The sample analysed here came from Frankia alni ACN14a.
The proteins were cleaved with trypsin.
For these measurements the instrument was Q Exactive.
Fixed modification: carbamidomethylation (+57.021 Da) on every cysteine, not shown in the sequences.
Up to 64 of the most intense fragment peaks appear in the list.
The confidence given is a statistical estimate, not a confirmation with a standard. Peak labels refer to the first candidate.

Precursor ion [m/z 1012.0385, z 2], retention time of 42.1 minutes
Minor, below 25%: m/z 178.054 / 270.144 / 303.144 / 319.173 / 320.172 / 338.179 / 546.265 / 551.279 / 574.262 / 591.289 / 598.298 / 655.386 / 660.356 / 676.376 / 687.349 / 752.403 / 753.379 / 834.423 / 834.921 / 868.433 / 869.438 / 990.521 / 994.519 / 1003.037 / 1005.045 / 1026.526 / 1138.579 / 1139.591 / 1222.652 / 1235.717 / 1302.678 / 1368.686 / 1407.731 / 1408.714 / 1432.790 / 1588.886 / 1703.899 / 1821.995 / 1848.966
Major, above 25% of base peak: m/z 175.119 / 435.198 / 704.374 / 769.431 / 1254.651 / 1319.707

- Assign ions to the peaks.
  175.119 y1
655.386 y7
769.431 y8
1026.526 y11
1222.652 y13
1319.707 y14
660.356 y14²⁺
1432.790 y15
1588.886 y17
1703.899 y18
320.172 b2
435.198 b3
591.289 b5
704.374 b6
1254.651 b12
1368.686 b13
868.433 b18²⁺
1848.966 b19
752.403 y8-NH3
1302.678 y14-NH3
303.144 b2-NH3
574.262 b5-NH3
687.349 b6-NH3
753.379 b15-NH3²⁺
676.376 a6
1003.037 parent-H2O²⁺
551.279 int(PPVAAD)

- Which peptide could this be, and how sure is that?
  {"YRDGVIPPVAADNPGAAALR": "99%"}

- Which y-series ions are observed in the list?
  y1, y7, y8, y11, y13, y14, y15, y17 and y18.

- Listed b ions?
  b2, b3, b5, b6, b12, b13, b18 and b19.

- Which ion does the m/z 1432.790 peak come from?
  The m/z 1432.790 peak is y15, meaning the last 15 residues (IPPVAADNPGAAALR), charge 1+.